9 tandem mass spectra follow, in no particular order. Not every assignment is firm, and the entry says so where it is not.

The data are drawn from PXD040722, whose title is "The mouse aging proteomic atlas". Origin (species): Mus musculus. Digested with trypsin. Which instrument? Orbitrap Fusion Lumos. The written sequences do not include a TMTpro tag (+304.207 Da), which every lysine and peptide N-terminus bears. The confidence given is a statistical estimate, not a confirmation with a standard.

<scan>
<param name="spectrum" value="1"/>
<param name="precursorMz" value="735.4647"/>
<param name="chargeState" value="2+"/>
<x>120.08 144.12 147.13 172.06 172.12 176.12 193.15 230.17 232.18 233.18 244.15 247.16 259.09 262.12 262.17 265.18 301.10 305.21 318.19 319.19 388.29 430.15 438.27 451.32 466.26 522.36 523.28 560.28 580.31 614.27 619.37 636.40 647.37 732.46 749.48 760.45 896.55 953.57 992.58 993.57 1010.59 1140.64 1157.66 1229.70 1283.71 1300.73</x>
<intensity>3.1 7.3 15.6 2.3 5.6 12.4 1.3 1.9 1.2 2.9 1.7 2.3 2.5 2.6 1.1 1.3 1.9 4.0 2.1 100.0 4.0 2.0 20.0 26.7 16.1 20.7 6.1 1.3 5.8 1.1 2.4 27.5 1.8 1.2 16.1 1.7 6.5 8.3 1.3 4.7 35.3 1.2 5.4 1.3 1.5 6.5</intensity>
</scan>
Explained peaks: none
Peptide candidates: no confident match

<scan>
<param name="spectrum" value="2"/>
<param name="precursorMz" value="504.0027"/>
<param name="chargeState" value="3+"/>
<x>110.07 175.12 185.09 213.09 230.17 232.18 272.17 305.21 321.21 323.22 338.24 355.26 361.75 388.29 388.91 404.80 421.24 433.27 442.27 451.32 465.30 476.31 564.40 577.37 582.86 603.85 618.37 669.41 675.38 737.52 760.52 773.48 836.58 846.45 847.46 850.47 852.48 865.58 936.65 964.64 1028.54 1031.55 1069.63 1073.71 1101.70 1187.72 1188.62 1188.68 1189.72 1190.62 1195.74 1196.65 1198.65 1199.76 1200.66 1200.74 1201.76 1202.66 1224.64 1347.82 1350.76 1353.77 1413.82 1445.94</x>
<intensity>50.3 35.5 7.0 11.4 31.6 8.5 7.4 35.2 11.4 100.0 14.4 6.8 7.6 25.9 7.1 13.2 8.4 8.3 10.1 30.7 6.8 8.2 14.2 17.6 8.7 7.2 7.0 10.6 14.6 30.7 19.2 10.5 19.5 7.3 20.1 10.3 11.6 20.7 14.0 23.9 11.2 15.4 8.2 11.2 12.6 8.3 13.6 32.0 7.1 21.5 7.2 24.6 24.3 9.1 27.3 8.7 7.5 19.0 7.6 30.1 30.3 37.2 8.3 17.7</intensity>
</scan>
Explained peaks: none
Peptide candidates: no confident match

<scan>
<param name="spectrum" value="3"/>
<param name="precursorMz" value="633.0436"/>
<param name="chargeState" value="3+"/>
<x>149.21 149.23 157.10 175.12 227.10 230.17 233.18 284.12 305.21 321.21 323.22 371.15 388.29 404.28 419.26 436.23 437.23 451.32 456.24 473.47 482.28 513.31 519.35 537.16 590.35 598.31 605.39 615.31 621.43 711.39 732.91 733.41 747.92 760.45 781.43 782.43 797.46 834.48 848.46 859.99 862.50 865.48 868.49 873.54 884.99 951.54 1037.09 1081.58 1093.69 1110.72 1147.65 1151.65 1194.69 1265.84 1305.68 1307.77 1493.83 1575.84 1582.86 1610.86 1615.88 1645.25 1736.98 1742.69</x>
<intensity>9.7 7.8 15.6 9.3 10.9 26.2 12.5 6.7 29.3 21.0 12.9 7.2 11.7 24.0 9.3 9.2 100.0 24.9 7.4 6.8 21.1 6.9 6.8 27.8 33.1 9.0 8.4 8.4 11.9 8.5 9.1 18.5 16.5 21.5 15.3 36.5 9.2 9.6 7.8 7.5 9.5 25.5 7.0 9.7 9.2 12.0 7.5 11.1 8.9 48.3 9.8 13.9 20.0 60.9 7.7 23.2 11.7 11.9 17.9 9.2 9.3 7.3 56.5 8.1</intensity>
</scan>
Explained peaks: none
Peptide candidates: no confident match

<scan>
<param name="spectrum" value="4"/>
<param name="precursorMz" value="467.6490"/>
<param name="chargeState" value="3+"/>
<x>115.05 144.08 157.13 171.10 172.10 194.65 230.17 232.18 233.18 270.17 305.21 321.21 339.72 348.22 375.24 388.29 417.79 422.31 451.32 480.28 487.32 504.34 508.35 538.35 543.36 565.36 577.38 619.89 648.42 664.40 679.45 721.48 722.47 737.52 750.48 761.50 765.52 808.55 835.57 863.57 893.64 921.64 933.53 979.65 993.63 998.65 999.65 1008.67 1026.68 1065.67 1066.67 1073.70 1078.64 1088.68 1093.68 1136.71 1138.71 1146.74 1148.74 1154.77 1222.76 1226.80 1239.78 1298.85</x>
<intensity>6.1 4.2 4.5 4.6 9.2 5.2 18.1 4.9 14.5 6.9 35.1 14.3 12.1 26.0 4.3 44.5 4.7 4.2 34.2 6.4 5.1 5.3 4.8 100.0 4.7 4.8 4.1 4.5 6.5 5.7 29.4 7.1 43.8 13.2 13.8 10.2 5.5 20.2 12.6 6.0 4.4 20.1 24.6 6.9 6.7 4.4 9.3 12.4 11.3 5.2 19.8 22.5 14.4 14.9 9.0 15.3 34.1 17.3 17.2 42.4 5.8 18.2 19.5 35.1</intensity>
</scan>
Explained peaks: none
Peptide candidates: none found

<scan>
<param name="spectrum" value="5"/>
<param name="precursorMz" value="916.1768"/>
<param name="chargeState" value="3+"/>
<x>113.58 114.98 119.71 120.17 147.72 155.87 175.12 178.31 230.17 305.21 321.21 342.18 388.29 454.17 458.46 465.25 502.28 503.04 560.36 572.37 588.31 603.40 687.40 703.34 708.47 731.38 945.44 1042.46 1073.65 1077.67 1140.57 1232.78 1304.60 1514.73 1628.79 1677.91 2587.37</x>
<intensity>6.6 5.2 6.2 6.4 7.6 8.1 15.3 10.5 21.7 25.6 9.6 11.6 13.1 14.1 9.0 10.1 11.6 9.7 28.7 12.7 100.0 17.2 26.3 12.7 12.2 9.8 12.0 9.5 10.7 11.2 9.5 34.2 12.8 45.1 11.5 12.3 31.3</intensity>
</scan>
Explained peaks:
m/z 588.31: y5
m/z 1514.73: y13
m/z 1232.78: b6
m/z 560.36: b5++
m/z 687.40: b4
m/z 305.21: cleaved tag
m/z 175.12: y1
m/z 1304.60: y11
m/z 703.34: y6
m/z 572.37: b3
Peptide candidates: {"PGIDKLPIEETLEDSPQTR": "90%"}
Theoretical neutral mass: 2745.5046 Da | Order not fixed by the main ion series: P1-I3, P7-I8, E9-E13, S15-T18

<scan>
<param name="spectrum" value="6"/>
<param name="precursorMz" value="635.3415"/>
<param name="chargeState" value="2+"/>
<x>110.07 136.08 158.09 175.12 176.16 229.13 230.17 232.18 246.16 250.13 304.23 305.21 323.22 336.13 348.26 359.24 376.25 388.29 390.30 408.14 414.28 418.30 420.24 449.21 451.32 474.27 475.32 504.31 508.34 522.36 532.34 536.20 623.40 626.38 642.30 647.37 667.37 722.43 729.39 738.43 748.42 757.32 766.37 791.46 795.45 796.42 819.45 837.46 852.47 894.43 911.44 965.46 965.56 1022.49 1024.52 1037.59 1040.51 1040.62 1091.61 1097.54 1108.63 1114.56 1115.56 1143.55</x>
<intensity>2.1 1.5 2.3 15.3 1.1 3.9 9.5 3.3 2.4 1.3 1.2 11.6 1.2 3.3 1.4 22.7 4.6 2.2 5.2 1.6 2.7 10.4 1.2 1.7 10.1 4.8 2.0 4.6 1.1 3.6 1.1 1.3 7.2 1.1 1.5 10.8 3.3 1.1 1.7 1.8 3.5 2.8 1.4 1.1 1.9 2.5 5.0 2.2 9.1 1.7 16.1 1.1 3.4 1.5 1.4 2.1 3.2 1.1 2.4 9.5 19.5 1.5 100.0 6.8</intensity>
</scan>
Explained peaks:
m/z 359.24: y3
m/z 911.44: b5
m/z 175.12: y1
m/z 305.21: cleaved tag
m/z 474.27: y4
m/z 376.25: b1
m/z 504.31: b2
m/z 229.13: y2-NH3
m/z 667.37: b3
m/z 796.42: b4
m/z 246.16: y2
m/z 158.09: y1-NH3
m/z 894.43: y7
m/z 408.14: int. YED
m/z 136.08: imm. Y
m/z 766.37: y6
m/z 348.26: a1
m/z 1024.52: b6
m/z 536.20: int. QYED
Peptide candidates: {"AQYEDIAR": "95%"}
Theoretical neutral mass: 1268.6686 Da | Order not fixed by the main ion series: none

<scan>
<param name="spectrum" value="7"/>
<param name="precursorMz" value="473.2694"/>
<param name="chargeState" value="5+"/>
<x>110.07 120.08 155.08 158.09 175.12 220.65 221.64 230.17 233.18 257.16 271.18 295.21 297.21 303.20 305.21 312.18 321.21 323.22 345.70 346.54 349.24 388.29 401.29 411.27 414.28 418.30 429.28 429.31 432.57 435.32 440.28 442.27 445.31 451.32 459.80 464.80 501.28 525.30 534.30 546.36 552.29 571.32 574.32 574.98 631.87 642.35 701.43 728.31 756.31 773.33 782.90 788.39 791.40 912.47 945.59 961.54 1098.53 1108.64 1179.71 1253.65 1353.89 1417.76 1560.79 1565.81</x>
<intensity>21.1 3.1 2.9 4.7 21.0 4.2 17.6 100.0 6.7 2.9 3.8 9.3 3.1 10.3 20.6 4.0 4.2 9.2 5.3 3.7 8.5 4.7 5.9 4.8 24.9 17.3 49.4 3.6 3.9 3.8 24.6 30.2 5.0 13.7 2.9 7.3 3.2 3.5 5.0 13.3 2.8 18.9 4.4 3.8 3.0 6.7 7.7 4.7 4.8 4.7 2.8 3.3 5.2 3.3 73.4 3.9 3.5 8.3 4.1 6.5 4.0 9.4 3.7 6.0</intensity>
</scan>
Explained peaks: none
Peptide candidates: no confident match

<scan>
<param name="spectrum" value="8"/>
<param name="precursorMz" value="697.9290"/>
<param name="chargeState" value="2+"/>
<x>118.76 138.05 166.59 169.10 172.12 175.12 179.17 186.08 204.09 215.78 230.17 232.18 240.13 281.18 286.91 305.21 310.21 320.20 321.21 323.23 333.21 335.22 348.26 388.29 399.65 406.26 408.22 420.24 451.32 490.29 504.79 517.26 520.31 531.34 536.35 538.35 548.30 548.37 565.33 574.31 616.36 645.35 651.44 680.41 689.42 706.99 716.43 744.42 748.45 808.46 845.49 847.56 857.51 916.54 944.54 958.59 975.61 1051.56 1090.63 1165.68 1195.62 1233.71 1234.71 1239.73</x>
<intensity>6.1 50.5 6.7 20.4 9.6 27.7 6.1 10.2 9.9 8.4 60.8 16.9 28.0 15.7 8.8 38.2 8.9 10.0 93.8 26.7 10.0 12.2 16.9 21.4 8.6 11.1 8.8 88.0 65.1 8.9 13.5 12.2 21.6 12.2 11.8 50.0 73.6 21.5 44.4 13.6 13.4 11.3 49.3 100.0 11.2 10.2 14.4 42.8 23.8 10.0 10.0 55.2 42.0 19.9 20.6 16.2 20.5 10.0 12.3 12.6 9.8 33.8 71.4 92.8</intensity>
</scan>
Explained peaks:
m/z 420.24: b1
m/z 548.30: b2
m/z 451.32: y1
m/z 847.56: y5
m/z 538.35: y2
m/z 651.44: y3
m/z 744.42: b4
m/z 857.51: b5
m/z 305.21: cleaved tag
m/z 520.31: a2
m/z 944.54: b6
m/z 975.61: y6
m/z 916.54: a6
m/z 958.59: y6-NH3
m/z 645.35: b3
m/z 689.42: precursor-NH3++
m/z 310.21: int. PVL
Peptide candidates: {"DQPVLSK": "90%"}
Theoretical neutral mass: 1393.8426 Da | Order not fixed by the main ion series: none

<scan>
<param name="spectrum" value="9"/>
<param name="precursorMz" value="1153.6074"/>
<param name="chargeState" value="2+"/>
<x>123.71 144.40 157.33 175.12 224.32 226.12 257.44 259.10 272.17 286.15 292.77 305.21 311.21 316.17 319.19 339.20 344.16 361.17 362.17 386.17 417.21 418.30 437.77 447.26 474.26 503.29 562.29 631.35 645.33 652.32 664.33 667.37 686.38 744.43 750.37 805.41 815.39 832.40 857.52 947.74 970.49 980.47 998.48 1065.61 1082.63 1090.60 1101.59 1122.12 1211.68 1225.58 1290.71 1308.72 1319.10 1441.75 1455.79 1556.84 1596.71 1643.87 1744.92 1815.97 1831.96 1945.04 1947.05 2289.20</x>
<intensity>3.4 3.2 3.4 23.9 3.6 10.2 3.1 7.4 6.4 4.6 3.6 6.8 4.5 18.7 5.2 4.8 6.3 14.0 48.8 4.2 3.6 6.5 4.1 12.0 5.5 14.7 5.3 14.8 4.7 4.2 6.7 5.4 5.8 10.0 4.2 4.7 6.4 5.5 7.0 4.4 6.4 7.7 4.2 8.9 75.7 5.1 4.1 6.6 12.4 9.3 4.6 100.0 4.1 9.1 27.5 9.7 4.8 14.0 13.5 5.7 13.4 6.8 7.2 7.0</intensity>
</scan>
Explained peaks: none
Peptide candidates: no peptide assigned